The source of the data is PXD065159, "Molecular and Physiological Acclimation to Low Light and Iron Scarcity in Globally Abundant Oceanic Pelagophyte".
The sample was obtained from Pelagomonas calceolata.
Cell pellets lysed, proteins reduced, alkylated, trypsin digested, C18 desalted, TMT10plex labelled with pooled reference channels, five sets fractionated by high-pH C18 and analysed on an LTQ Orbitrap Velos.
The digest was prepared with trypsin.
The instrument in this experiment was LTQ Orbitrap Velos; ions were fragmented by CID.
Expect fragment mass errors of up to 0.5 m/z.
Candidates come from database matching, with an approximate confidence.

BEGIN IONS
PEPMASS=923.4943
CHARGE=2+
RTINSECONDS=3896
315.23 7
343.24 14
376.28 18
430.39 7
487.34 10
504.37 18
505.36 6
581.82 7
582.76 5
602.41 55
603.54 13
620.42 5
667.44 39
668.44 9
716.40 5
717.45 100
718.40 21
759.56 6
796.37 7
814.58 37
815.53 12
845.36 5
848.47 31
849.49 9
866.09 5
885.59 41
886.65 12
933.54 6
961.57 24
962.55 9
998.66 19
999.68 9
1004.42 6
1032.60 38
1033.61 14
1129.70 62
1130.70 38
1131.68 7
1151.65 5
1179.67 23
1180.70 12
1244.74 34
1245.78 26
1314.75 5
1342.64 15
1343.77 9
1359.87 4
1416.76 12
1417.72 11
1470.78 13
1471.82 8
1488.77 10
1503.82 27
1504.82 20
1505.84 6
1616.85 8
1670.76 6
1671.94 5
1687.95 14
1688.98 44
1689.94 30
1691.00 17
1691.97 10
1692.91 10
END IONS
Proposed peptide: [+229.1629]-LSGDDMLAFYQK[+229.1629] (almost certain, 99%)
Modified residues: a TMT 6/10/11-plex tag on the N-terminus and a TMT 6/10/11-plex tag on K12
Chemical formula: C78[13C]8H134N16[15N]2O24S
Theoretical neutral mass: 1844.9748 Da
Intensity explained: 81%
Backbone bonds with an ion: 11 of 11
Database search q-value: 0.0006
Observed mass: 1844.974 Da
Residues whose order the peaks leave open: none
Fragment assignments: 315.23 a1+ | 343.24 b1+ | 376.28 y1+ | 430.39 b2+ | 487.34 b3+ | 504.37 y2+ | 505.36 y2+ M+1 | 602.41 b4+ | 603.54 b4+ M+1 | 667.44 y3+ | 668.44 y3+ M+1 | 717.45 b5+ | 718.40 b5+ M+1 | 814.58 y4+ | 815.53 y4+ M+1 | 848.47 b6+ | 849.49 b6+ M+1 | 885.59 y5+ | 886.65 y5+ M+1 | 933.54 a7+ | 961.57 b7+ | 962.55 b7+ M+1 | 998.66 y6+ | 999.68 y6+ M+1 | 1032.60 b8+ | 1033.61 b8+ M+1 | 1129.70 y7+ | 1130.70 y7+ M+1 | 1151.65 a9+ | 1179.67 b9+ | 1180.70 b9+ M+1 | 1244.74 y8+ | 1245.78 y8+ M+1 | 1314.75 a10+ | 1342.64 b10+ | 1343.77 b10+ M+1 | 1359.87 y9+ | 1416.76 y10+ | 1417.72 y10+ M+1 | 1470.78 b11+ | 1471.82 b11+ M+1 | 1503.82 y11+ | 1504.82 y11+ M+1